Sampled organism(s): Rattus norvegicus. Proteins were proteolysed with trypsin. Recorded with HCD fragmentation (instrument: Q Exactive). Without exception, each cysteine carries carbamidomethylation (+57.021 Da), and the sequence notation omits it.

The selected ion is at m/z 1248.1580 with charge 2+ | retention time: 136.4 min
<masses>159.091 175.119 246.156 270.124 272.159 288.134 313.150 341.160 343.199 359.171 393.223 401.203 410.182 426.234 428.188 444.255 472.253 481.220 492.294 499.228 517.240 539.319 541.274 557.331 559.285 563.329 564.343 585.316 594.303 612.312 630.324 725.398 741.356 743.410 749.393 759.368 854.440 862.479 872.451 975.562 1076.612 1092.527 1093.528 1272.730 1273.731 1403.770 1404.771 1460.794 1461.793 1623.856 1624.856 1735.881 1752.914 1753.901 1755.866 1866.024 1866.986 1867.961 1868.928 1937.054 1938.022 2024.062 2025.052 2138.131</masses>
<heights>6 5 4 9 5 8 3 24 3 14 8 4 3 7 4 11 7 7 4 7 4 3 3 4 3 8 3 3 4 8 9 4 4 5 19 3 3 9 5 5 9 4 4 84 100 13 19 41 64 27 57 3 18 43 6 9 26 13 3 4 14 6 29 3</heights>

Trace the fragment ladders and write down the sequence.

From precursor m/z 1248.1580 and charge 2+, the neutral mass comes to 2494.301 Da.

y series from the C-terminal end, starting value H2O + H+ (19.018):
y1 175.119: +156.101 = R
y2 246.156: +71.037 = A
y3 393.223: +147.067 = F
y4 492.294: +99.071 = V
y5 563.329: +71.035 = A
y(n) 749.393: +186.064 = a gap that may be W, or A + D, or E + G (this step gives no order)
y(n) 862.479: +113.086 = L/I
y(n) 975.562: +113.083 = L/I
y(n) 1076.612: +101.050 = T
y(n) 1272.730: +196.118 = a gap that may be P + V (this step gives no order)
y(n) 1403.770: +131.040 = M
y(n) 1460.794: +57.024 = G
y(n) 1623.856: +163.062 = Y
y(n) 2024.062: +400.206 = a gap, not read here
Last y -> MH+ (whole peptide): 471.25 = a gap, not read here

b series, N-terminal residue first, counted from a proton (1.007):
b2 288.134: +287.127 = a gap that may be M + R, or T + W (this step gives no order)
b3 359.171: +71.037 = A
b4 472.253: +113.082 = L/I
b5 559.285: +87.032 = S
b6 630.324: +71.039 = A
b7 743.410: +113.086 = L/I
b8 872.451: +129.041 = E
b10 1092.527: +220.076 = a gap that may be G + Y (this step gives no order)

These singly charged ions give only part of the sequence: (287.127 Da)ALSALEYGM(196.118 Da)TLL(186.064 Da)AVFAR. L stands for leucine or isoleucine, which have the same mass.

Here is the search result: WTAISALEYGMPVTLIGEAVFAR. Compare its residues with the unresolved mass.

- WT: calculated 287.127, observed 287.127
- PV: calculated 196.121, observed 196.118
- GE: calculated 186.064, observed 186.064
Whole peptide: calculated 2494.293 Da, measured 2494.301.

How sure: 0.99
Peak annotations:
  159.091 immonium W
  175.119 y1
  246.156 y2
  270.124 b2-H2O
  272.159 internal AIS
  288.134 b2
  341.160 b3-H2O
  343.199 internal AISA
  359.171 b3
  393.223 y3
  401.203 internal SALE
  472.253 b4
  492.294 y4
  541.274 b5-H2O
  559.285 b5
  563.329 y5
  612.312 b6-H2O
  630.324 b6
  725.398 b7-H2O
  743.410 b7
  749.393 y7
  854.440 b8-H2O
  862.479 y8
  872.451 b8
  975.562 y9
  1076.612 y10
  1092.527 b10
  1093.528 b10 M+1
  1272.730 y12
  1273.731 y12 M+1
  1403.770 y13
  1404.771 y13 M+1
  1460.794 y14
  1461.793 y14 M+1
  1623.856 y15
  1735.881 y16-NH3
  2024.062 y19